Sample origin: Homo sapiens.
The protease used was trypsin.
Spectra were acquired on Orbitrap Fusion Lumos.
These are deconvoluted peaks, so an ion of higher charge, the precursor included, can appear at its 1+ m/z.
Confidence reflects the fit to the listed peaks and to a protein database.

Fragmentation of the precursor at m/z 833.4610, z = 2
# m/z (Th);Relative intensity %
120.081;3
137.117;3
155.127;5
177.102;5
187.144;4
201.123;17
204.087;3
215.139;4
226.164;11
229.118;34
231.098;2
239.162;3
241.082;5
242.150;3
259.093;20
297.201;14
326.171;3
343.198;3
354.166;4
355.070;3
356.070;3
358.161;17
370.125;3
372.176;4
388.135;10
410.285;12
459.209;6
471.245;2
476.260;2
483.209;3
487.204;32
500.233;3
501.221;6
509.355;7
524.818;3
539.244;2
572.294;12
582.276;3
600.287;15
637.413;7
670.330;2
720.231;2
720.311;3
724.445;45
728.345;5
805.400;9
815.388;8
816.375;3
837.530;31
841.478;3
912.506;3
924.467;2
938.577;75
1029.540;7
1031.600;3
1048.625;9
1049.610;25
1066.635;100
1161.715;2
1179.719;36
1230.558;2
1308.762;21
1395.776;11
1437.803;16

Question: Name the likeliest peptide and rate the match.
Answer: VEEEIQTLSQVLAAK(+8.01) (prob. 0.99)

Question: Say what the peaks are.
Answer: [(155.13, "y1"), (226.16, "y2"), (297.20, "y3"), (410.29, "y4"), (509.36, "y5"), (637.41, "y6"), (724.45, "y7"), (837.53, "y8"), (938.58, "y9"), (1066.64, "y10"), (1179.72, "y11"), (1308.76, "y12"), (1437.80, "y13"), (229.12, "b2"), (358.16, "b3"), (487.20, "b4"), (600.29, "b5"), (728.35, "b6"), (137.12, "y1-H2O"), (1048.63, "y10-H2O"), (1049.61, "y10-NH3"), (524.82, "y10-H2O++"), (1161.72, "y11-H2O"), (582.28, "b5-H2O"), (924.47, "b8-H2O"), (201.12, "a2"), (459.21, "a4"), (572.29, "a5"), (187.14, "internal TL-CO"), (215.14, "internal TL"), (231.10, "internal EE-CO"), (241.08, "internal EE-H2O"), (242.15, "internal IQ"), (259.09, "internal EE"), (343.20, "internal IQT"), (354.17, "internal EEI-H2O"), (370.13, "internal EEE-H2O"), (372.18, "internal EEI"), (388.14, "internal EEE"), (500.23, "internal EEIQ"), (501.22, "internal EEEI")]

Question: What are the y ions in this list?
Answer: y1, y2, y3, y4, y5, y6, y7, y8, y9, y10, y11, y12 and y13.

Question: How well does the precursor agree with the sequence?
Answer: Error -0.1 ppm vs. calculated m/z 833.4611.

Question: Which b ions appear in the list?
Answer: b2, b3, b4, b5 and b6.

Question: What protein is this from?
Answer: Tumor protein D52 (TPD52, P55327), residues 86 to 100.